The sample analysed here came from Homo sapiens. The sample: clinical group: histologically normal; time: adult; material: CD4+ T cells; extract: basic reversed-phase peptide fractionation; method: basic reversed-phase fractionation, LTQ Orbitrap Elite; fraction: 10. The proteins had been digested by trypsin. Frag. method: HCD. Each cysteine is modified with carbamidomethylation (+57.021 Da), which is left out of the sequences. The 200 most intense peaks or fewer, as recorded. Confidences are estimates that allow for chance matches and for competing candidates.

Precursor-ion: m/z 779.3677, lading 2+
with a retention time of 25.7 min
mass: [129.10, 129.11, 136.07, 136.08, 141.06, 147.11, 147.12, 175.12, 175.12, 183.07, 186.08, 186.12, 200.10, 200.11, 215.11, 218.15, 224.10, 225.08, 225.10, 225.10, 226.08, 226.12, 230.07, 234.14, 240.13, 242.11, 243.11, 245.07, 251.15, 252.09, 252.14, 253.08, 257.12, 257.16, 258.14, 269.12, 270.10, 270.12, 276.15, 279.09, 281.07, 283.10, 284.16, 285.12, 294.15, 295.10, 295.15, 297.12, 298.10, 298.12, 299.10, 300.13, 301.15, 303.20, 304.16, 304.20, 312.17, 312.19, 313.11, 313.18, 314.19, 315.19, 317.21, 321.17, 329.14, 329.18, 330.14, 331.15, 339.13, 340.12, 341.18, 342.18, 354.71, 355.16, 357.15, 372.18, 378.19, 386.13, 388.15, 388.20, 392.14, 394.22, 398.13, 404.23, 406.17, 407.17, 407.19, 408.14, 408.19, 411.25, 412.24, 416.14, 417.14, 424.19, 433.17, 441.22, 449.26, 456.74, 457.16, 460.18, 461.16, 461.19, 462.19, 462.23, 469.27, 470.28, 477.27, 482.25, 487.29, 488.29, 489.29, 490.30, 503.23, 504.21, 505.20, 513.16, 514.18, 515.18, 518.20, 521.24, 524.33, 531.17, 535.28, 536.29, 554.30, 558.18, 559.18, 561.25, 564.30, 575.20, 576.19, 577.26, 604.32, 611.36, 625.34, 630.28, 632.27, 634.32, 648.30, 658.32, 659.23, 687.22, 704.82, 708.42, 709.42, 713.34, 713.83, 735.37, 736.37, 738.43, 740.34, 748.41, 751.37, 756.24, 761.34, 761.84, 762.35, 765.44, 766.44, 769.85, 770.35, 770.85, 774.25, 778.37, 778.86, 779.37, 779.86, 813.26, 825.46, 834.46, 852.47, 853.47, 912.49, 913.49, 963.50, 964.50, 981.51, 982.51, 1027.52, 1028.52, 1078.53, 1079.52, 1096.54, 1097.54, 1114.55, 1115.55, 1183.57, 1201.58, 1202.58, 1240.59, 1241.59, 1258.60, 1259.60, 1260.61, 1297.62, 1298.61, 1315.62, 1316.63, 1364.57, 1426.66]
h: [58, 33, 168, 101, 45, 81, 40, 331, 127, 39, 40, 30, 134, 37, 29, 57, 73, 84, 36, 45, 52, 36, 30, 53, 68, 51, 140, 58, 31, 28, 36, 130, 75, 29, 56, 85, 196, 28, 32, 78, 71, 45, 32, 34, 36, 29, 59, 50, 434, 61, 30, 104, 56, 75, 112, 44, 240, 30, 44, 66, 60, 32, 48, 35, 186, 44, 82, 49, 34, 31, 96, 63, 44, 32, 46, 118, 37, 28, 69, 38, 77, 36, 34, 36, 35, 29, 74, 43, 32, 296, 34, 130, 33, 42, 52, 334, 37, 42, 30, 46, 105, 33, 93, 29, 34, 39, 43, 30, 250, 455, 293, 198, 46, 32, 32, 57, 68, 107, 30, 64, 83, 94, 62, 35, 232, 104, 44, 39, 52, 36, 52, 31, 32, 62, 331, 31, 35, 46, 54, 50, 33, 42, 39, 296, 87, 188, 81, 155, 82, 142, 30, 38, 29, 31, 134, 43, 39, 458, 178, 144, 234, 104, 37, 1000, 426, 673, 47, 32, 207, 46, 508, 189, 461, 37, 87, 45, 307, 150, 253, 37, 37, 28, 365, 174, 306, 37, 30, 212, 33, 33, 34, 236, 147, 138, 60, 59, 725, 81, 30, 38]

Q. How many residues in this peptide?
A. Residue count: 15.

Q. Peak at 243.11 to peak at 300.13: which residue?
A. The gap equals 57.02 and corresponds to glycine (G), which has a residue mass of 57.02.

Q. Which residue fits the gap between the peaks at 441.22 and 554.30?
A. Subtraction gives 113.08, which matches the residue mass of leucine or isoleucine (L/I) (113.08).

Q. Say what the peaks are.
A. 175.12 = y1 | 304.16 = y2 | 441.22 = y3 | 554.30 = y4 | 625.34 = y5 | 738.43 = y6 | 825.46 = y7 | 912.49 = y8 | 1027.52 = y9 | 1114.55 = y10 | 1201.58 = y11 | 1258.60 = y12 | 1315.62 = y13 | 658.32 = y13++ | 243.11 = b2 | 300.13 = b3 | 357.15 = b4 | 404.23 = y7-H2O++ | 1096.54 = y10-H2O | 1183.57 = y11-H2O | 1240.59 = y12-H2O | 1241.59 = y12-NH3 | 1297.62 = y13-H2O | 1298.61 = y13-NH3 | 1426.66 = y14-NH3 | 713.34 = y14-H2O++ | 225.10 = b2-H2O | 226.08 = b2-NH3 | 283.10 = b3-NH3 | 340.12 = b4-NH3 | 215.11 = a2 | 779.37 = precursor++ | 779.86 = precursor++ M+1 | 913.49 = y8 M+1 | 1028.52 = y9 M+1 | 1097.54 = y10-H2O M+1 | 1115.55 = y10 M+1 | 1202.58 = y11 M+1 | 1259.60 = y12 M+1 | 1260.61 = y12 M+2 | 1316.63 = y13 M+1

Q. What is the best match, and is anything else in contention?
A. {"[+43.0058]-AQGGSSDSSLALHER": 0.99}

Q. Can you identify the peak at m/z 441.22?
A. m/z 441.22 corresponds to y3, i.e. the last 3 residues (HER), charge 1+.